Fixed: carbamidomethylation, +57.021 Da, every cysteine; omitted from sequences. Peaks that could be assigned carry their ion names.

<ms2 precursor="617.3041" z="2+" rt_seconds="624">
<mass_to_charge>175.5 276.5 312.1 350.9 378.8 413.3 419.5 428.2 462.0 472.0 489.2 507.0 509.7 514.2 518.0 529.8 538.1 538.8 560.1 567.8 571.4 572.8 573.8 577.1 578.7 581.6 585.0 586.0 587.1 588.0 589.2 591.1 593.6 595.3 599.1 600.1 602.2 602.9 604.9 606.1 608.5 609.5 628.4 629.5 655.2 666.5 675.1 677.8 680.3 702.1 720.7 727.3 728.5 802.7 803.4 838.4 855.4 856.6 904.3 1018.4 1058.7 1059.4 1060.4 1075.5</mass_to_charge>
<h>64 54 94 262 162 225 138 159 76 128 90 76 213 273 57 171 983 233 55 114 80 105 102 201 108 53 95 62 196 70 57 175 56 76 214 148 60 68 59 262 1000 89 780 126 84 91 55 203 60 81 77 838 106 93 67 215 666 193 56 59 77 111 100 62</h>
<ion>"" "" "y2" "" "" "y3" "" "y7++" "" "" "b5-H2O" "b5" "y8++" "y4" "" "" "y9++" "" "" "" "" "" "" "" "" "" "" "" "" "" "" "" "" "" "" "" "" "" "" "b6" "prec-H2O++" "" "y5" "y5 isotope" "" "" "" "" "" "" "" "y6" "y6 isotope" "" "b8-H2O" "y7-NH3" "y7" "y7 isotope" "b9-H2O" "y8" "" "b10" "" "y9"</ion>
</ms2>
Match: SAGYQVNTTHR
ID confidence: 0.99
Theoretical neutral mass: 1232.5898 Da | Explained intensity: 60% | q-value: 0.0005 | From protein: UPF0042 nucleotide-binding protein (C8U37_106123, A0A2T5IME8) | Species: Trichococcus patagoniensis | Order not shown by the fragments: S1-A2

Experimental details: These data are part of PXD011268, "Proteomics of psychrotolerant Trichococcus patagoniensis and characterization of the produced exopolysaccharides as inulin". The material is from Trichococcus patagoniensis. The sample: strain: DSM 18806T; material: cells; treatment: growth at 30 °C; extract: French press lysate, in-gel tryptic digest; fraction: gel slice c. Proteins were digested with trypsin. Instrument: LTQ Orbitrap (fragmentation by CID). Fragments were measured at unit resolution, so match them within 0.5 m/z.